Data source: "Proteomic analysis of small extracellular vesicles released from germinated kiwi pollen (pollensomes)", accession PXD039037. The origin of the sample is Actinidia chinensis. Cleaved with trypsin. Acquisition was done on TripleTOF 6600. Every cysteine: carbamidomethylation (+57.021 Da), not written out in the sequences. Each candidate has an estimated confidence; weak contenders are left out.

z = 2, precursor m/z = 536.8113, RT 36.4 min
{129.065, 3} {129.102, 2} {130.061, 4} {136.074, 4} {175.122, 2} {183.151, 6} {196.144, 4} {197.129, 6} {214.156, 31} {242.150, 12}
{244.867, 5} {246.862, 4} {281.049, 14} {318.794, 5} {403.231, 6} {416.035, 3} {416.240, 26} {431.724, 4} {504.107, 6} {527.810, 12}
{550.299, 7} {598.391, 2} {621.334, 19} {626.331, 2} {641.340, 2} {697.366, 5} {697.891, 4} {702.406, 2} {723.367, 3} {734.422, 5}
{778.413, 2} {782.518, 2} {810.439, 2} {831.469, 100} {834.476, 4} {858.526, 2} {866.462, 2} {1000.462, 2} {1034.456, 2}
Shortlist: {"QIPIAFLDR": "very strong"}
Calculated mass: 1071.6077 Da | Intensity explained: 66% | Observed mass: 1071.608 Da
Interpreted peaks: 214.156 a2, 242.150 b2, 403.231 y3, 416.240 y7^2, 527.810 prec-H2O^2, 550.299 y4, 621.334 y5, 734.422 y6, 831.469 y7